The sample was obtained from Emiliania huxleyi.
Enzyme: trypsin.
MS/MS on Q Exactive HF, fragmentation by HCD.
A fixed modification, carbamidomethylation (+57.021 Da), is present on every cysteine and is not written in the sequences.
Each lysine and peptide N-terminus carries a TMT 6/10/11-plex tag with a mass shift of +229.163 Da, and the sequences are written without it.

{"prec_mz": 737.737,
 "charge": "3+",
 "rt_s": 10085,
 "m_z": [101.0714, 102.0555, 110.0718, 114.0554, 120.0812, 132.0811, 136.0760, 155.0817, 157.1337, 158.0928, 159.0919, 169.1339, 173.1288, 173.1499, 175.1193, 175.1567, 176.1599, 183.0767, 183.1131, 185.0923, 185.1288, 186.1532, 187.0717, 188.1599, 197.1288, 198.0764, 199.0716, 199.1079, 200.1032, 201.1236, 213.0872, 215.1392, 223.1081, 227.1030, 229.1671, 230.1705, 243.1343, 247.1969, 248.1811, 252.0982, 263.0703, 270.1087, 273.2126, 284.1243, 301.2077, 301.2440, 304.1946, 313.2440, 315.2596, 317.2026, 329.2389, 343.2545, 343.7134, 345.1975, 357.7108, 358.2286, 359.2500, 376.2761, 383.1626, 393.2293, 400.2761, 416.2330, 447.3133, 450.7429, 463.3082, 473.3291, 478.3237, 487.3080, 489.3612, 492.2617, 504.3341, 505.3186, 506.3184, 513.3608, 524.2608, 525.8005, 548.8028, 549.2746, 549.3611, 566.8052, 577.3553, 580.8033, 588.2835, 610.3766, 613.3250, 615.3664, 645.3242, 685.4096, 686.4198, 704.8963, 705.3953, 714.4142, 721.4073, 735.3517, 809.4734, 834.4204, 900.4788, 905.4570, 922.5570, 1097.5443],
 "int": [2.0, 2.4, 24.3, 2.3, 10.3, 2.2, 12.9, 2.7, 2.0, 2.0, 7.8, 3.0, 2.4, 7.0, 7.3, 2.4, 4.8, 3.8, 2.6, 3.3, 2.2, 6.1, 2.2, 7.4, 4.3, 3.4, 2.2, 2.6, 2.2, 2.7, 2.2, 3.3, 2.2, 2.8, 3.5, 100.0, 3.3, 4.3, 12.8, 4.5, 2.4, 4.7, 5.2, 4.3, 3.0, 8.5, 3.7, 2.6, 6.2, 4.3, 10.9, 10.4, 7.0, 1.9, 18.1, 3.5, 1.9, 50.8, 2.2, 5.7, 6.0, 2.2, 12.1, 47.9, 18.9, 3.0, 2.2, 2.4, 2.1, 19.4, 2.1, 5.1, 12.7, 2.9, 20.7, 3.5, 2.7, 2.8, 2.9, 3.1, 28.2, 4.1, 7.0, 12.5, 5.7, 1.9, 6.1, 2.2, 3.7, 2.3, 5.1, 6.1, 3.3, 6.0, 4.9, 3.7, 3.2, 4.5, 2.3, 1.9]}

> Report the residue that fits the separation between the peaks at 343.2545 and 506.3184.
The gap amounts to 163.0639; the matching residue is tyrosine (Y) at residue mass 163.0633.

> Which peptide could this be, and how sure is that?
LYAHADM[Oxidation]LELAQFSK - 0.99

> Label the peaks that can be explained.
230.1705 whole tag, 376.2761 y1, 450.7429 b6 2+, 577.3553 b3, 110.0718 imm(H), 524.2608 b7 2+, 463.3082 y2, 357.7108 b4 2+, 136.0760 imm(Y), 506.3184 b2, 610.3766 y3, 343.2545 b1, 120.0812 imm(F), 315.2596 a1, 714.4142 b4, 645.3242 b9 2+, 393.2293 b5 2+, 809.4734 y5, 580.8033 b8 2+, 686.4198 a4, 215.1392 LE-CO internal, 243.1343 LE internal, 721.4073 y4-NH3, 900.4788 b6, 549.3611 a3, 263.0703 DM[Oxidation] internal, 102.0555 imm(E), 922.5570 y6, 187.0717 AD internal, 185.1288 LA internal, 200.1032 AQ internal, 478.3237 a2, 157.1337 LA-CO internal, 101.0714 imm(Q), 359.2500 y1-NH3

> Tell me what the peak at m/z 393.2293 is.
The m/z 393.2293 peak is b5 2+, meaning the first 5 residues (LYAHA), charge 2+.

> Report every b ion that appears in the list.
b1, b2, b3, b4, b5, b6, b7, b8 and b9.

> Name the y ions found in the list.
y1, y2, y3, y5 and y6.